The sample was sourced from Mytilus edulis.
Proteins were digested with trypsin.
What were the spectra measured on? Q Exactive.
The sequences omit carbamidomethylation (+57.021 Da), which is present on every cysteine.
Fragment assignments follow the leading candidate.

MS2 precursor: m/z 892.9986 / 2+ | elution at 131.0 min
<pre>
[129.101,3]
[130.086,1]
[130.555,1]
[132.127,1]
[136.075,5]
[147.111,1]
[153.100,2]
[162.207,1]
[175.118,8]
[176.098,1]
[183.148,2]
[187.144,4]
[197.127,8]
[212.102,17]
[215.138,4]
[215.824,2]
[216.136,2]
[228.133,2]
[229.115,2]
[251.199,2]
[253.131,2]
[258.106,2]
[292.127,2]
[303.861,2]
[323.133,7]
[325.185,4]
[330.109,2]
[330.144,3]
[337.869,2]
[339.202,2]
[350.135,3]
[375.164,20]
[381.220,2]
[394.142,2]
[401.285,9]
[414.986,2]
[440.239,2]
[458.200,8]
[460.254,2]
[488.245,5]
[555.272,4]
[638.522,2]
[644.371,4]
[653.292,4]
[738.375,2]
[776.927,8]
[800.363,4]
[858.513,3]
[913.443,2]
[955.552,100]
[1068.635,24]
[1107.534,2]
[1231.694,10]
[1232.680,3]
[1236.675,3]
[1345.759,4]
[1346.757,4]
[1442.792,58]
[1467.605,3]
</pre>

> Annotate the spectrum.
955.55: y8
1442.79: y12
1068.64: y9
375.16: int PNY
212.10: int PN
1231.69: y10
401.29: y3
175.12: y1
197.13: b2-H2O
776.93: y13-H2O++
136.08: immonium Y
488.25: int PNYL
325.19: b3-H2O
215.14: b2
644.37: y5
555.27: int PTLQD
187.14: a2
229.12: int DI

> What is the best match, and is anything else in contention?
LTQPNYLPTLQDILR (confident, 99%)

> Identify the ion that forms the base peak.
For m/z 955.552, the assignment is y8: the last 8 residues (PTLQDILR), charge 1+.